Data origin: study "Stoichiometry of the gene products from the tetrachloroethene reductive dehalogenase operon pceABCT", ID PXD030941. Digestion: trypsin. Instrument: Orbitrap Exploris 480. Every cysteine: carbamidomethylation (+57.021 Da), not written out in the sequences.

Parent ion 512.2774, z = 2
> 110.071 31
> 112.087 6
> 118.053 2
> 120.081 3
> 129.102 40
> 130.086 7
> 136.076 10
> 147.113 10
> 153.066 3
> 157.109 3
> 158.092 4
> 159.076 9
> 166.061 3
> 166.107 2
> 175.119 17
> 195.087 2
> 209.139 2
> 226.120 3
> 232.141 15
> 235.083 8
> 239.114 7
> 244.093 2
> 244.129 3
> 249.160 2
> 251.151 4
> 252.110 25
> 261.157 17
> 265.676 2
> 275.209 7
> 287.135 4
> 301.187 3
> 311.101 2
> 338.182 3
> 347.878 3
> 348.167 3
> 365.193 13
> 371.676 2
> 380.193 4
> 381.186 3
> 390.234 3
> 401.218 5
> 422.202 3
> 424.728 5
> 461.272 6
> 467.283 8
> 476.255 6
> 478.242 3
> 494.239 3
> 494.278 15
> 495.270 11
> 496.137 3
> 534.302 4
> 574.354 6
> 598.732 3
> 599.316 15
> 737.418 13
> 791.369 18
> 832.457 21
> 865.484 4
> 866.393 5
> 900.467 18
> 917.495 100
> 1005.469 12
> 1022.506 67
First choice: SAQYIADKK 90%
Modifications: none
Elemental formula: C45H74N12O15
Bonds covered: 7 of 8
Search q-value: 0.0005
Measured neutral mass: 1022.540 Da
Peptide ends: one end was not made by the enzyme
Order not shown by the fragments: S1-A2
Fragment ions:
147.113: y1 +K
275.209: y2 +K
390.234: y3 +D
461.272: y4 +A
574.354: y5 +I
737.418: y6 +Y
865.484: y7 +Q
159.076: b2 +SA
287.135: b3 +Q
129.102: y1-H2O
130.086: y1-NH3
424.728: y7-NH3^2+
136.076: Imm-Y